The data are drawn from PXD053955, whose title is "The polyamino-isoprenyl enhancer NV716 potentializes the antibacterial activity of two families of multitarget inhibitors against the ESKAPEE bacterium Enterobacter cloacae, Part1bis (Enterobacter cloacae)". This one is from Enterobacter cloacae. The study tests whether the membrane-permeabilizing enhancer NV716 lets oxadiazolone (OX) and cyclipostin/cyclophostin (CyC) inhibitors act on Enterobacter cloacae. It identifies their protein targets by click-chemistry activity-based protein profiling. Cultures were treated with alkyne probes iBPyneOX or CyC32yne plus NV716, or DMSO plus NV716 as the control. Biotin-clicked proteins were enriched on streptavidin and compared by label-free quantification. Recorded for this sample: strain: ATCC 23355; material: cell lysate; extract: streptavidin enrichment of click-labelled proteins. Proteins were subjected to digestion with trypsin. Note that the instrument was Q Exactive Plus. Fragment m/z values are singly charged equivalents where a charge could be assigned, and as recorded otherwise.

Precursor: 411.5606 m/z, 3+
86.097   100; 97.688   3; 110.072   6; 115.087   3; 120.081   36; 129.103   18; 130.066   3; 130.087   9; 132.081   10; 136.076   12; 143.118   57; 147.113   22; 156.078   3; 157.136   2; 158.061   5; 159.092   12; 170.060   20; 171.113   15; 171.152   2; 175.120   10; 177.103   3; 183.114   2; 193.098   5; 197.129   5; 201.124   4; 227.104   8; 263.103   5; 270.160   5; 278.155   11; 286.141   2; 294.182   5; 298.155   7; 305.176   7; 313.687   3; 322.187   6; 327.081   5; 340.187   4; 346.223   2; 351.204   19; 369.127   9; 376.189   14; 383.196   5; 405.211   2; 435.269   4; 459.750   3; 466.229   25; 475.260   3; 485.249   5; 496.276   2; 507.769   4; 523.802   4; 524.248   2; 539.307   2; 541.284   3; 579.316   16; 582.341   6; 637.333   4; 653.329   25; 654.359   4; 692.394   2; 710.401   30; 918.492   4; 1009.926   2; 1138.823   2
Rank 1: WKPEILDGFK
P(correct): 0.99
PTMs: none; Monoisotopic mass: 1231.6601 Da; Mass error: -0.1 ppm; Share of listed intensity explained: 49%; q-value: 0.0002; Taxon: Enterobacter cloacae; Order not fixed by the main ion series: P3-E4
Fragment assignments: 147.113 (y1); 294.182 (y2); 351.204 (y3); 466.229 (y4); 579.316 (y5); 692.394 (y6); 918.492 (y8); 459.750 (y8 2+); 523.802 (y9 2+); 541.284 (b4); 654.359 (b5); 129.103 (y1-H2O); 130.087 (y1-NH3); 298.155 (b2-NH3); 524.248 (b4-NH3); 637.333 (b5-NH3); 227.104 (int PE); 286.141 (int LDG); 340.187 (int PEI); 86.097 (immonium L/I); 120.081 (immonium F); 159.092 (immonium W)